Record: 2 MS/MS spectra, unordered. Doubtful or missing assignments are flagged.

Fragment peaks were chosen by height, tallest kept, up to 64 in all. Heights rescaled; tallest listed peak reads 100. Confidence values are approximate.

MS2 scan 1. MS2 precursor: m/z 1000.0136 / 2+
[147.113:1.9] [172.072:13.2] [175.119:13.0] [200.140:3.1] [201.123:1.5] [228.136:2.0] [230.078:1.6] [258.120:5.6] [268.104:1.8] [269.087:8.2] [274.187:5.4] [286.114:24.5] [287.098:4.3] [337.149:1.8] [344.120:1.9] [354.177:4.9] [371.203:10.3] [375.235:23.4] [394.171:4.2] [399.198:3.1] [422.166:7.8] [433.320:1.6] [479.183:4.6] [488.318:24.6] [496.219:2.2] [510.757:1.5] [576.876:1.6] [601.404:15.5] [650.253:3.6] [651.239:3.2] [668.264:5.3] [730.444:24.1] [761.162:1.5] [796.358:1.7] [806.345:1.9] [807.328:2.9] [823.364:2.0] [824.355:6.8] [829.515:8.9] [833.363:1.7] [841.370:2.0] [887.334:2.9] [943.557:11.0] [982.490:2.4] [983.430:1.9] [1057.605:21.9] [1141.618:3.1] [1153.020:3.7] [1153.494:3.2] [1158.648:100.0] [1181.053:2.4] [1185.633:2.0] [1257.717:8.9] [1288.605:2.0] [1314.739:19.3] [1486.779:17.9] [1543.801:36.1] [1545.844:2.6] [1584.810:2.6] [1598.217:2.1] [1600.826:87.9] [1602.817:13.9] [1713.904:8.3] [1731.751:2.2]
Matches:
1) GNNLGGD[+57.0215]GVTNNVEILTVR, probability 0.90
Intensity explained: 86%
Peak assignments:
[147.113:1.9] [none] [172.072:13.2] [b2] [175.119:13.0] [y1] [200.140:3.1] [internal-NL-CO] [201.123:1.5] [internal-VT] [228.136:2.0] [internal-NL] [230.078:1.6] [internal-GD[+57.0215]] [258.120:5.6] [a3] [268.104:1.8] [b3-H2O] [269.087:8.2] [b3-NH3] [274.187:5.4] [y2] [286.114:24.5] [b3] [287.098:4.3] [internal-GGD[+57.0215]] [337.149:1.8] [none] [344.120:1.9] [internal-GGD[+57.0215]G] [354.177:4.9] [none] [371.203:10.3] [a4] [375.235:23.4] [y3] [394.171:4.2] [none] [399.198:3.1] [b4] [422.166:7.8] [none] [433.320:1.6] [none] [479.183:4.6] [none] [488.318:24.6] [y4] [496.219:2.2] [b6-NH3] [510.757:1.5] [none] [576.876:1.6] [none] [601.404:15.5] [y5] [650.253:3.6] [none] [651.239:3.2] [none] [668.264:5.3] [b7-NH3] [730.444:24.1] [y6] [761.162:1.5] [none] [796.358:1.7] [none] [806.345:1.9] [none] [807.328:2.9] [none] [823.364:2.0] [b9-H2O] [824.355:6.8] [b9-NH3] [829.515:8.9] [y7] [833.363:1.7] [none] [841.370:2.0] [none] [887.334:2.9] [none] [943.557:11.0] [y8] [982.490:2.4] [none] [983.430:1.9] [none] [1057.605:21.9] [y9] [1141.618:3.1] [y10-NH3] [1153.020:3.7] [none] [1153.494:3.2] [b12-NH3] [1158.648:100.0] [y10] [1181.053:2.4] [none] [1185.633:2.0] [none] [1257.717:8.9] [y11] [1288.605:2.0] [none] [1314.739:19.3] [y12] [1486.779:17.9] [y13] [1543.801:36.1] [y14] [1545.844:2.6] [none] [1584.810:2.6] [none] [1598.217:2.1] [none] [1600.826:87.9] [y15] [1602.817:13.9] [none] [1713.904:8.3] [y16] [1731.751:2.2] [none]

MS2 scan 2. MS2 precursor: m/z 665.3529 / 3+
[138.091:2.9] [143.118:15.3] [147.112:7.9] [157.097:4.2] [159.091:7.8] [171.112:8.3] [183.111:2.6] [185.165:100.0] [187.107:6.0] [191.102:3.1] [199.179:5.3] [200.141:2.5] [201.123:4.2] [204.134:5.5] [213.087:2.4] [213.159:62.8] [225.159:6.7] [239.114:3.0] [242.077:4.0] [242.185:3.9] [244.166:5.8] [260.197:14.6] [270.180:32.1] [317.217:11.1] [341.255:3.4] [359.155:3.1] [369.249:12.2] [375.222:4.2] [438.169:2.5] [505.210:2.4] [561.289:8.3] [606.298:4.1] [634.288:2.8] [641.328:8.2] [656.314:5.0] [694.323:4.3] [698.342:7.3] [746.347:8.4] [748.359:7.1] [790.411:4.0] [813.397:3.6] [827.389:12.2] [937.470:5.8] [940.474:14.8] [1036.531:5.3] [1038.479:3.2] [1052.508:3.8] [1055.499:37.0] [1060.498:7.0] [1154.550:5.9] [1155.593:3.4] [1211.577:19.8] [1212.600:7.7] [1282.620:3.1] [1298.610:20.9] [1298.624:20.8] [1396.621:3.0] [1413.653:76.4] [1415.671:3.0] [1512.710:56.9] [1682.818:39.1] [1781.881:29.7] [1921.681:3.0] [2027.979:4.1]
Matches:
1) VIVGIVDSGVDIEHE[+57.0215]DLK, probability 0.75
2) VIVGIVDSGVDIEH[+57.0215]EDLK, probability 0.05
Peak assignments (best match):
[138.091:2.9] [none] [143.118:15.3] [internal-GI-CO] [147.112:7.9] [y1] [157.097:4.2] [internal-VG] [159.091:7.8] [none] [171.112:8.3] [internal-GI] [183.111:2.6] [none] [185.165:100.0] [a2] [187.107:6.0] [none] [191.102:3.1] [none] [199.179:5.3] [none] [200.141:2.5] [none] [201.123:4.2] [none] [204.134:5.5] [none] [213.087:2.4] [none] [213.159:62.8] [b2] [225.159:6.7] [none] [239.114:3.0] [none] [242.077:4.0] [none] [242.185:3.9] [y2-H2O] [244.166:5.8] [none] [260.197:14.6] [y2] [270.180:32.1] [internal-IVG] [317.217:11.1] [none] [341.255:3.4] [a4] [359.155:3.1] [internal-VDSG] [369.249:12.2] [b4] [375.222:4.2] [y3] [438.169:2.5] [none] [505.210:2.4] [none] [561.289:8.3] [y4] [606.298:4.1] [y10²⁺] [634.288:2.8] [none] [641.328:8.2] [none] [656.314:5.0] [none] [694.323:4.3] [none] [698.342:7.3] [y5] [746.347:8.4] [none] [748.359:7.1] [y13-NH3²⁺] [790.411:4.0] [none] [813.397:3.6] [y14²⁺] [827.389:12.2] [y6] [937.470:5.8] [none] [940.474:14.8] [y7] [1036.531:5.3] [none] [1038.479:3.2] [y8-NH3] [1052.508:3.8] [none] [1055.499:37.0] [y8] [1060.498:7.0] [none] [1154.550:5.9] [y9] [1155.593:3.4] [none] [1211.577:19.8] [y10] [1212.600:7.7] [none] [1282.620:3.1] [none] [1298.610:20.9] [none] [1298.624:20.8] [y11] [1396.621:3.0] [y12-NH3] [1413.653:76.4] [y12] [1415.671:3.0] [none] [1512.710:56.9] [y13] [1682.818:39.1] [y15] [1781.881:29.7] [y16] [1921.681:3.0] [none] [2027.979:4.1] [none]

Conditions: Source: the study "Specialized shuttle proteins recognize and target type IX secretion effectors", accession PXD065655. Source organism: Flavobacterium johnsoniae. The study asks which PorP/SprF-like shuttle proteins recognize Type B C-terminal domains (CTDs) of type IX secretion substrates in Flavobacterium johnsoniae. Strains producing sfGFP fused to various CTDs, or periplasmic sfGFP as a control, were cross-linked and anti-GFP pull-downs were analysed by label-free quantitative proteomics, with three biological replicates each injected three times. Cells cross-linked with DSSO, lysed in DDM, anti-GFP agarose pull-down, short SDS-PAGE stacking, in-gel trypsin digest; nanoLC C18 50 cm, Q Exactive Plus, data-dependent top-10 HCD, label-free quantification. Proteins were digested with trypsin. MS/MS acquired on Q Exactive Plus. These are deconvoluted peaks, so an ion of higher charge, the precursor included, can appear at its 1+ m/z.